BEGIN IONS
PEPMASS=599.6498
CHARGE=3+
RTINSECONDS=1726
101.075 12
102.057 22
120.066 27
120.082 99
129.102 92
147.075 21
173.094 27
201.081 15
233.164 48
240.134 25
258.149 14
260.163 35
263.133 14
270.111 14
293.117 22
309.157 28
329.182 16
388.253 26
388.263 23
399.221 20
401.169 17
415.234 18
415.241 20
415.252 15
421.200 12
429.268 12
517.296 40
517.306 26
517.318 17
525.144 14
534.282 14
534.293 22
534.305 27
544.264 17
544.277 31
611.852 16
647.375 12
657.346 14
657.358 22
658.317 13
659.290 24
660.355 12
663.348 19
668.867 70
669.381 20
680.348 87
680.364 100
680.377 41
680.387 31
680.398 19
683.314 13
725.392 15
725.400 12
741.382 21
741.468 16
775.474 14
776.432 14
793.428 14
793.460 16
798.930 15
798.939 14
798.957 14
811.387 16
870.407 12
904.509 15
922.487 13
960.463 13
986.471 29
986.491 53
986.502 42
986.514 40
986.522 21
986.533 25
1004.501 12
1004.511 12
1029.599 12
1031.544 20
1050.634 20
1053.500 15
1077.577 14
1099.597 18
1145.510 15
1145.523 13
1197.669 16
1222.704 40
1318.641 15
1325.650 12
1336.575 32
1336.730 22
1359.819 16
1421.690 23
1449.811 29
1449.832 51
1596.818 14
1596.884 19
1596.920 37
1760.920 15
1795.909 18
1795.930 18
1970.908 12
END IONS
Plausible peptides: {"EAFINTAKEIYEKIQ": "very high, 99%"}
Molecular formula: C82H129N19O26; Precursor error: -4.5 ppm; Share of listed intensity explained: 36%; Bonds covered: 11 of 14; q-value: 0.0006; Source protein: Ras-related protein Rab-2A (RAB2A, P61019); Residues: 158-172; Neutral mass: 1795.928 Da
Annotated peaks: 102.057 is a1, 120.082 is immonium F, 147.075 is y1, 173.094 is a2, 201.081 is b2, 260.163 is y2, 329.182 is internal INT, 388.253 is y3, 415.234 is internal NTAK, 517.296 is y4, 534.293 is internal KEIY, 611.852 is y10++, 658.317 is b6-H2O, 659.290 is b6-NH3, 660.355 is y11-NH3++, 663.348 is y5-NH3, 668.867 is y11++, 680.364 is y5, 725.400 is y12++, 776.432 is y6-NH3, 793.460 is y6, 798.939 is y13++, 904.509 is y7-H2O, 922.487 is y7, 986.491 is b9-H2O, 1004.501 is b9, 1099.597 is b10-H2O, 1222.704 is y10, 1336.730 is y11, 1449.811 is y12, 1596.884 is y13

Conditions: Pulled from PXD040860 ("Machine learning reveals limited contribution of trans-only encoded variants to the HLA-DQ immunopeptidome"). The sample originates from Homo sapiens. Recorded for this sample: run type: fraction series; strain: IHW09060; material: HLA-homozygous B lymphoblastoid cells; medium: RPMI with 15% fetal bovine serum and sodium pyruvate; extract: HLA-DQ-bound peptides (SPVL3 antibody affinity eluate); fraction: RP-HPLC fraction 24. Keep in mind that nobody digested this sample with a protease before measuring it. For these measurements the instrument was TripleTOF 5600.